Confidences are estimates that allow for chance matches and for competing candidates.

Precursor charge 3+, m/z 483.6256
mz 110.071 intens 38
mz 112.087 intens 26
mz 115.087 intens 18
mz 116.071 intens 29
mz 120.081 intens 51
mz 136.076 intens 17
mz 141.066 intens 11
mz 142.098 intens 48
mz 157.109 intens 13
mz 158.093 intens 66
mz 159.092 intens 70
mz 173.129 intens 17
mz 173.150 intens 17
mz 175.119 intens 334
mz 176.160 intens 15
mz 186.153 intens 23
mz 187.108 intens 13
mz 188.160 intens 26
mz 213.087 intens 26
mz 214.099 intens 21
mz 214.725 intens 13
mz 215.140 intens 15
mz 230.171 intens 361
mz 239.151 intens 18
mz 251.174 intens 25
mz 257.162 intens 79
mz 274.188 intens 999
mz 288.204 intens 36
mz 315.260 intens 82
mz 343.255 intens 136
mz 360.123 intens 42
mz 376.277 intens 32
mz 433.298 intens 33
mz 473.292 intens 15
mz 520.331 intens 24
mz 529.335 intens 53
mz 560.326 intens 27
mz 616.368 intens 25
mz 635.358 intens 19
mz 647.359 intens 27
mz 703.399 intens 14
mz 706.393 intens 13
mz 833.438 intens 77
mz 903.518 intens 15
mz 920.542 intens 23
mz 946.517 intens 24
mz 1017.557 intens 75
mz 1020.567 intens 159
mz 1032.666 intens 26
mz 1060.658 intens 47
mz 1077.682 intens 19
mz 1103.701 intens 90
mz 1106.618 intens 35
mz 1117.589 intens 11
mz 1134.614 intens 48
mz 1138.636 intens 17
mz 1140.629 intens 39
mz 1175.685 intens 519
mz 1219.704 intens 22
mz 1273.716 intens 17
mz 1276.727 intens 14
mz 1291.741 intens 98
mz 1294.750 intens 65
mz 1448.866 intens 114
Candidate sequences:
- (tmt)-LWSSK(tmt)DVR, 0.99
PTMs: a TMT 6/10/11-plex tag on the N-terminus and a TMT 6/10/11-plex tag on K5 | Elemental formula: C60[13C]8H111N15[15N]2O17 | Theoretical neutral mass: 1447.8553 Da | Precursor mass error: -0.2 ppm | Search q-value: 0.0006 | Observed mass: 1447.855 Da | Residues whose order the peaks leave open: none
Fragment ions:
y1	175.119
y2	274.188
y6	920.542
y7	1106.618
b1	343.255
b2	529.335
b3	616.368
b4	703.399
b5	1060.658
b6	1175.685
y1-H2O	157.109
y1-NH3	158.093
y2-NH3	257.162
y6-NH3	903.518
a1	315.260
a5	1032.666
prec	1448.866
internal K(tmt)D	473.292
internal SK(tmt)D	560.326
internal SSK(tmt)D	647.359
immonium R-NH3	112.087
immonium W	159.092
whole tag	230.171

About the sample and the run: The sample analysed here came from Homo sapiens. Experimental condition: strain: iPSC line with NKX2-1 GFP and SFTPC tdTomato reporters; material: iPSC-derived alveolar epithelial type 2 cells; genotype: doxycycline-inducible KRAS G12D in AAVS1; extract: whole proteome; tmt mix: doxycycline vs vehicle. The digestion used trypsin. The data come from Q Exactive HF-X. Multiply charged fragments may be listed at their singly charged m/z, since the data were charge-deconvoluted.